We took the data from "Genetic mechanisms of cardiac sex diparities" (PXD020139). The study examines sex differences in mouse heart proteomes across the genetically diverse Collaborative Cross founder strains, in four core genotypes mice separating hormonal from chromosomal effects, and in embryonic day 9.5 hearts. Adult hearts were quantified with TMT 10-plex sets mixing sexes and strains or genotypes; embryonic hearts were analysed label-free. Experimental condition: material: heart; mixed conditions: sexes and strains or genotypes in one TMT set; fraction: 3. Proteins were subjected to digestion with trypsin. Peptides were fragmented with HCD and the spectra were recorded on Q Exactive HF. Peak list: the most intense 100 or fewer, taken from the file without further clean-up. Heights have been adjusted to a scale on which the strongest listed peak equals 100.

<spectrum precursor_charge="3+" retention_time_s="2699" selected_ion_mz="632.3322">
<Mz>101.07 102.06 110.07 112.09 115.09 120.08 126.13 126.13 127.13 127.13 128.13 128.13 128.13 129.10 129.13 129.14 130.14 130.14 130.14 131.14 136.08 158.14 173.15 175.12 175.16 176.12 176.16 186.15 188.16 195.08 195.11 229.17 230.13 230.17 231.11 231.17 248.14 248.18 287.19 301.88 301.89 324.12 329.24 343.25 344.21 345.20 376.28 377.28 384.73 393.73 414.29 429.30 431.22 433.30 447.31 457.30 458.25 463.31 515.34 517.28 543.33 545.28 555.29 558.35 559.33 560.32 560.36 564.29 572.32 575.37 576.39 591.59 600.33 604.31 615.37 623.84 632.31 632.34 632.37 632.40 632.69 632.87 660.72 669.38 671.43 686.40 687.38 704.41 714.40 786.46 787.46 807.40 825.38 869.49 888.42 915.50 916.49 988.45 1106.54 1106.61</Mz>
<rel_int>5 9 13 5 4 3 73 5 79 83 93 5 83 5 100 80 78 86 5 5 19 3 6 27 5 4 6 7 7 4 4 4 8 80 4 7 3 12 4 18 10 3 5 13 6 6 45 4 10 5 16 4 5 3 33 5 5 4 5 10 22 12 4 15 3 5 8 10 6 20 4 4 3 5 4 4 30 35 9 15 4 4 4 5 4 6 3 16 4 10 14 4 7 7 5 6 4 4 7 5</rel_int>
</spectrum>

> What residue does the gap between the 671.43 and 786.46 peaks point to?
Here the gap is 115.03, a match for aspartate (D) with its residue mass of 115.03.

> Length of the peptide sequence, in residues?
A total of 12 residues.

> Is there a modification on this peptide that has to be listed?
Yes. Modification(s): a TMT 6/10/11-plex tag on K4, oxidation on M8 and a TMT 6/10/11-plex tag on K12.

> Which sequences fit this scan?
LAEK(tmt)DEEM(ox)EQAK(tmt) - 0.99

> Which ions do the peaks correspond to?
{"101.07": "Imm-Q", "102.06": "Imm-E", "126.13": "reporter", "126.13": "reporter", "127.13": "reporter", "127.13": "reporter", "128.13": "reporter", "128.13": "reporter", "128.13": "reporter", "129.13": "reporter", "129.14": "reporter", "130.14": "reporter", "130.14": "reporter", "130.14": "reporter", "131.14": "reporter", "230.17": "whole tag", "231.17": "whole tag isotope", "376.28": "y1", "377.28": "y1 isotope", "384.73": "b5-H2O++", "393.73": "b5++", "429.30": "y2-H2O", "447.31": "y2", "458.25": "b6++", "558.35": "y3-NH3", "575.37": "y3", "632.34": "precursor+++", "671.43": "b4", "686.40": "y4-H2O", "687.38": "y4-NH3", "704.41": "y4", "786.46": "b5", "787.46": "y5-CH4SO", "915.50": "b6", "916.49": "y6-CH4SO"}